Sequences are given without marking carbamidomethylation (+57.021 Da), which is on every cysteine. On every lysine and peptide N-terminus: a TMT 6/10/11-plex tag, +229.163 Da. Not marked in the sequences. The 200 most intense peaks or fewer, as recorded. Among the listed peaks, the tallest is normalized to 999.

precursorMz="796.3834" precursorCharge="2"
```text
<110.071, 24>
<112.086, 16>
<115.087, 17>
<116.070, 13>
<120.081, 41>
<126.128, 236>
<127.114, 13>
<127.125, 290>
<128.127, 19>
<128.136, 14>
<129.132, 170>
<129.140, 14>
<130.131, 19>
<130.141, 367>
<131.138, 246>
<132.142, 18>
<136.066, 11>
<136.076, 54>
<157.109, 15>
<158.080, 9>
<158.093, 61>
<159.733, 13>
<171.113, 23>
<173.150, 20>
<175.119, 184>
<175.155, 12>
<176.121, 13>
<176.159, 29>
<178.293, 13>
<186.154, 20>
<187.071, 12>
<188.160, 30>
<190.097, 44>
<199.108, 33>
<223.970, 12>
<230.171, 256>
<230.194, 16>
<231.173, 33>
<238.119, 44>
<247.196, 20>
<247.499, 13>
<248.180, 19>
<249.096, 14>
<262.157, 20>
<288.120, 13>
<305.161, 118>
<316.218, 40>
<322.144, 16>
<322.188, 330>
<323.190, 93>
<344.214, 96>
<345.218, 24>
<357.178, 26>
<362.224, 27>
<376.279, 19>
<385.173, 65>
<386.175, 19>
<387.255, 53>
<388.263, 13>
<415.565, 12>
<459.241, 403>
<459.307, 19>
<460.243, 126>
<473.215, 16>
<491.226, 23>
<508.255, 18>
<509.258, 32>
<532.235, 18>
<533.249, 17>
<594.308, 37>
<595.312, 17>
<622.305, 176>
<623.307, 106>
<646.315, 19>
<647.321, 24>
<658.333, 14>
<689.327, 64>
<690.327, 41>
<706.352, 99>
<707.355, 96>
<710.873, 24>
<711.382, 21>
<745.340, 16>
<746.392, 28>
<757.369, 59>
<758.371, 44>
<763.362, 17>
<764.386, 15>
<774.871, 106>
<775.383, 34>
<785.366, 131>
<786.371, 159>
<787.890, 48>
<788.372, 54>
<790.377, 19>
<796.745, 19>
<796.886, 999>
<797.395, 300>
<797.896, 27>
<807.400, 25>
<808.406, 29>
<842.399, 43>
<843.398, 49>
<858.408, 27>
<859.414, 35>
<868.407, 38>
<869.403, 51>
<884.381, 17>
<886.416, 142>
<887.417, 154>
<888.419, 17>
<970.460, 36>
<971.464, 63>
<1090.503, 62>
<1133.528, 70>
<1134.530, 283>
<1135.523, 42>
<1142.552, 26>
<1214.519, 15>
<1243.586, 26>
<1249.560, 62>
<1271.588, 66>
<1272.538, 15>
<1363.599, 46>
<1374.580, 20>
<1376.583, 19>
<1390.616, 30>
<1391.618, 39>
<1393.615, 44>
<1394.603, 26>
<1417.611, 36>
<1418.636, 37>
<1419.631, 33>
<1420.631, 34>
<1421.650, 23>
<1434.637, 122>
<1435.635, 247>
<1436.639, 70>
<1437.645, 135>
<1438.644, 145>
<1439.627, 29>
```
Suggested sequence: NDYYTPTGEFR [99%]
Mods: only the fixed ones
Error: +0.3 ppm
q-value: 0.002
Observed mass: 1590.752 Da
Cleavage: one end was not made by the enzyme
Stretches of unproven order: P6-T7, G8-E9
Assignments:
Imm-R-NH3	112.086
Imm-F	120.081
tag reporter	126.128
tag reporter	127.125
tag reporter	128.127
tag reporter	128.136
tag reporter	129.132
tag reporter	129.140
tag reporter	130.131
tag reporter	130.141
tag reporter	131.138
tag reporter isotope	132.142
Imm-Y	136.076
y1-H2O+	157.109
y1-NH3+	158.093
y1+	175.119
y1+ isotope	176.121
tag ion	230.171
tag ion isotope	231.173
int. TGE	288.120
y2-NH3+	305.161
a1+	316.218
y2+	322.188
y2+ isotope	323.190
b1+	344.214
b1+ isotope	345.218
int. TPTG	357.178
int. PTGE	385.173
int. PTGE isotope	386.175
b2+	459.241
b2+ isotope	460.243
y4-NH3+	491.226
y4+	508.255
a3+	594.308
a3+ isotope	595.312
b3+	622.305
b3+ isotope	623.307
y6-NH3+	689.327
y6-NH3+ isotope	690.327
y6+	706.352
a4+	757.369
a4+ isotope	758.371
b4+	785.366
y7-NH3+	790.377
y7+	807.400
b5-H2O+	868.407
b5+	886.416
b5+ isotope	887.417
b5+ 2nd isotope	888.419
y8+	970.460
y9+	1133.528

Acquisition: Species in the dataset: Homo sapiens and Mus musculus. Conditions of this sample: method: TMT isobaric labelling, high pH reversed-phase fractionation, nanoLC-MS/MS DDA; fraction: fraction 7. The sample was digested using trypsin. For these spectra the fragmentation method was HCD.